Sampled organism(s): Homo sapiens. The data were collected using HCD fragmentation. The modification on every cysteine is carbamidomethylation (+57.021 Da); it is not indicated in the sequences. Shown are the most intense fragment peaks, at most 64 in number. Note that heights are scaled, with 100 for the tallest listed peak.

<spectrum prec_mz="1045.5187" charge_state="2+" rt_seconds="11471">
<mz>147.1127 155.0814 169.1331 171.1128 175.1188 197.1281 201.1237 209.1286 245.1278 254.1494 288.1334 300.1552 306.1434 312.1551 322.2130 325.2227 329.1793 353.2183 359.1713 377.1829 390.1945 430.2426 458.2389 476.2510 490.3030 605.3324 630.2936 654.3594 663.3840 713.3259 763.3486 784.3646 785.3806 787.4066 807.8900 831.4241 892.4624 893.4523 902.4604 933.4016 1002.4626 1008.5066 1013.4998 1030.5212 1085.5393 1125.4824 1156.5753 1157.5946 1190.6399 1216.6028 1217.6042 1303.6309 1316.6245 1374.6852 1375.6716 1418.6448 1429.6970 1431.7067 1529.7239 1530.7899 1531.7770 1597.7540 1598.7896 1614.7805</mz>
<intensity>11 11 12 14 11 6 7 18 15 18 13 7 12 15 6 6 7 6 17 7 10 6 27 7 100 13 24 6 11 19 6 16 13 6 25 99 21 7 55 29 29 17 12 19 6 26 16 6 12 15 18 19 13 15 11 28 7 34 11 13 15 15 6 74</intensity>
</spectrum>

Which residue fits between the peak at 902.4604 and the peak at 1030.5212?
Spacing 128.0608 -> glutamine (Q), residue mass 128.0586.

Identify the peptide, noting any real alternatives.
#1 VAFGTPVDSWQAPEDPFVK, high, 99%

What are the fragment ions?
y1 (147.1127), internal PV-CO (169.1331), b2 (171.1128), internal PV (197.1281), internal PF (245.1278), internal FGT-H2O (288.1334), internal FGT (306.1434), internal PVD (312.1551), internal AFGT (377.1829), b5-H2O (458.2389), b5 (476.2510), y4 (490.3030), y5 (605.3324), b7-H2O (654.3594), internal PVDSWQ (713.3259), y14++ (807.8900), y7 (831.4241), y8 (902.4604), y9-NH3 (1013.4998), y9 (1030.5212), y10 (1216.6028), y10 M+1 (1217.6042), y11 (1303.6309), y14-NH3 (1597.7540), y14 (1614.7805)

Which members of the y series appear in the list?
y1, y4, y5, y7, y8, y9, y10, y11 and y14.

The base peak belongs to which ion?
The m/z 490.3030 peak is y4, meaning the last 4 residues (PFVK), charge 1+.

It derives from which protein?
Thromboxane-A synthase (TBXAS1, P24557), residues 193 to 211.

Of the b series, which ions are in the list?
b2 and b5.